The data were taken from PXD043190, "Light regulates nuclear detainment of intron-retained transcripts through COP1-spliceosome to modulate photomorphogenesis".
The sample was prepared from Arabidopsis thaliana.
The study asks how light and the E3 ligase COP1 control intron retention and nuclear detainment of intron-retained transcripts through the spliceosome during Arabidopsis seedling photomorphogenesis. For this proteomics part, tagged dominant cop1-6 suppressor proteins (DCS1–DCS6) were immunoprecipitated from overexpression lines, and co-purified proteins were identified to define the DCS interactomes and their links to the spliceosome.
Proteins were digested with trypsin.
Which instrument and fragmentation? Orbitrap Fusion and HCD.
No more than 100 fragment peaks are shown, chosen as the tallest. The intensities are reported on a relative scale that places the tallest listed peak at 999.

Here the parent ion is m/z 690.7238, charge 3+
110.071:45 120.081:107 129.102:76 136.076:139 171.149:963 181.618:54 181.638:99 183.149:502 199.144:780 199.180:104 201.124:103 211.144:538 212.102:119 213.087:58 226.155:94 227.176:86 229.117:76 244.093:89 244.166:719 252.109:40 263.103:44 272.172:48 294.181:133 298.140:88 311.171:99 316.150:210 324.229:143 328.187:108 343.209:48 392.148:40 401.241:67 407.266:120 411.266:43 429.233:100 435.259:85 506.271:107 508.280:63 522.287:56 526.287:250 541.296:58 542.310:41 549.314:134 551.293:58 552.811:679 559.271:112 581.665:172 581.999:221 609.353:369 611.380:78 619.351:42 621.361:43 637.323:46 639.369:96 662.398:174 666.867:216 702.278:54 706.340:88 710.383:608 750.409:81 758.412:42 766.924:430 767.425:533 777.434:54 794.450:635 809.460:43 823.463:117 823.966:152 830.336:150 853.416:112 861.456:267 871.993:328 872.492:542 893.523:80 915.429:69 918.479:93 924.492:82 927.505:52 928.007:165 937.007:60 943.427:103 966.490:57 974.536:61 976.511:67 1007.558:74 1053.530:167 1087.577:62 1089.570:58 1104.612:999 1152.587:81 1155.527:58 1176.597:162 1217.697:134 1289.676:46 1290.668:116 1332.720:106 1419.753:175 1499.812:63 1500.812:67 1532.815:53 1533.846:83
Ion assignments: y2 244.166; y5 541.296; y7 794.450; y8 893.523; y9 1007.558; y10 1104.612; y10++ 552.811; y11 1217.697; y11++ 609.353; y12 1332.720; y12++ 666.867; y13 1419.753; y13++ 710.383; y14++ 766.924; y15++ 823.463; y16++ 871.993; y16+++ 581.665; b2 199.144; b3 328.187; y1-H2O 129.102; y2-H2O 226.155; y7-NH3 777.434; y10-NH3 1087.577; y14-NH3++ 758.412; y17-H2O++ 927.505; y17-NH3++ 928.007; a2 171.149; internal PL-CO 183.149; internal LL-CO 199.180; internal LS 201.124; internal PL 211.144; internal PN 212.102; internal LL 227.176; internal VE 229.117; internal PAE 298.140; internal PNV 311.171; internal LSD 316.150; internal PLL 324.229; internal LLSD 429.233; internal PLLSD 526.287; internal PRPAE 551.293; internal PLLSDL 639.369; y16+++ isotope 581.999; y14++ isotope 767.425; y15++ isotope 823.966; y16++ isotope 872.492
Best hit: VVEPLLSDLPNVPRPAEPK
Probability: 0.99
Modified residues: none; Calculated mass: 2069.1521 Da; Precursor mass error: -1.2 ppm; Bond coverage: 13 of 18; Observed mass: 2069.150 Da
Further peaks fit a co-eluting peptide: DQISVAFGDGYGNQIYAPR/3 at m/z 691.00, with b2 244.093; y2 272.172; y3 343.209; y4 506.271; y5 619.351; y7 861.456; y8 918.479